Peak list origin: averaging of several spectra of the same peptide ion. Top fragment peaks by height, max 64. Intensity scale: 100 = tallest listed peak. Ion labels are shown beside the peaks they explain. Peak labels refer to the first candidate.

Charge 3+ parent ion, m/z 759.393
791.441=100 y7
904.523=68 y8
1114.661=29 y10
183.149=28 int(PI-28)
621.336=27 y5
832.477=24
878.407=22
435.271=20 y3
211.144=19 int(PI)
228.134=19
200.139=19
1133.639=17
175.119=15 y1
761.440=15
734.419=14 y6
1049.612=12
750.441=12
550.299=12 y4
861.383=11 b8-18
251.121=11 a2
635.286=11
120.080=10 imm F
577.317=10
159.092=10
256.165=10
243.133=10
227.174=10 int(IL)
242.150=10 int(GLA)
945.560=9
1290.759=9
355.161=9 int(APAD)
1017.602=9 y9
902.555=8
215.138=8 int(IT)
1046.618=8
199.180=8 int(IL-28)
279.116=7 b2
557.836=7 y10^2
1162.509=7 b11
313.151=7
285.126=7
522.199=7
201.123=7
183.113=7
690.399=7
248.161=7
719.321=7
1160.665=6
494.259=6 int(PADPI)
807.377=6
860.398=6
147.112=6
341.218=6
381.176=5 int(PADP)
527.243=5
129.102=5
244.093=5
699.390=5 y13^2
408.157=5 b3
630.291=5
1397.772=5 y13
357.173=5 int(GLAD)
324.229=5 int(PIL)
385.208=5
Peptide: MFEN(+0.98)ITAAPADPILGLADLFR - 99%
PTMs: deamidation on N4 | Calculated monoisotopic mass: 2275.1559 Da | Intensity explained: 59% | Backbone bonds with an ion: 12 of 20 | Protein: Aspartate aminotransferase (aspC, P00509) | Protein positions: 1-21 | Order not shown by the fragments: M1-F2, N4-A8, P9-D11, L19-F20

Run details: The sample was prepared from Escherichia coli. Dissociation method: HCD.